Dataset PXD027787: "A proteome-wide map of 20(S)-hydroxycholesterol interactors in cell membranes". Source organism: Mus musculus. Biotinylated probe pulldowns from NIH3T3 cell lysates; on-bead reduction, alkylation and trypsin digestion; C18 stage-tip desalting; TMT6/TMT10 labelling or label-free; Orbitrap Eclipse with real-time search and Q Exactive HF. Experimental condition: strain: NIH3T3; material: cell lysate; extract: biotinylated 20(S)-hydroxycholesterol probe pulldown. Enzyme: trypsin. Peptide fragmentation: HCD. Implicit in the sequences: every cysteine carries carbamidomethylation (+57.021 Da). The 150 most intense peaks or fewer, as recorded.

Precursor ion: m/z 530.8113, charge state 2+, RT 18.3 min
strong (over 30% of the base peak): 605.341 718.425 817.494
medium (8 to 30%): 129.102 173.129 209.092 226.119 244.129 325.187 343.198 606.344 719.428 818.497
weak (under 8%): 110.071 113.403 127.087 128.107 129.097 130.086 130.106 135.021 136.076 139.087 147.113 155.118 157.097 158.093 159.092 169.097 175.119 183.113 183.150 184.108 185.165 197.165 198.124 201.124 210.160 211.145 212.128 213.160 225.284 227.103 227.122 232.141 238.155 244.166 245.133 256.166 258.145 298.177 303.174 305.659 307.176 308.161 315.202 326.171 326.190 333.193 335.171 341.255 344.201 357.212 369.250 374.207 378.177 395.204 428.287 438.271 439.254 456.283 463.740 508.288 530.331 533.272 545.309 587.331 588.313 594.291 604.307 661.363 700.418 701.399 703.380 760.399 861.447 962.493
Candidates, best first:
1. DKVIPLYGR, high, 99%
Mods: none
Precursor mass error: +0.3 ppm
Bond coverage: 7 of 8
Protein match: E3 ubiquitin-protein ligase RNF185 (Rnf185, Q91YT2)
Species: Mus musculus
Measured neutral mass: 1059.608 Da
Explained peaks: 136.076 Imm-Y, 158.093 y1-NH3, 175.119 y1, 183.150 internal-IP-CO, 185.165 internal-VI-CO, 211.145 internal-IP, 213.160 internal-VI, 226.119 b2-H2O, 227.103 b2-NH3, 227.122 b2-H2O 13C, 232.141 y2, 244.129 b2, 245.133 b2 13C, 303.174 y5 2+, 315.202 a3, 325.187 b3-H2O, 326.171 b3-NH3, 326.190 b3-H2O 13C, 341.255 internal-KVI, 343.198 b3, 344.201 b3 13C, 374.207 internal-PLY, 378.177 y3-NH3, 395.204 y3, 428.287 a4, 438.271 b4-H2O, 439.254 b4-NH3, 456.283 b4, 508.288 y4, 588.313 y5-NH3, 605.341 y5, 606.344 y5 13C, 701.399 y6-NH3, 718.425 y6, 719.428 y6 13C, 817.494 y7, 818.497 y7 13C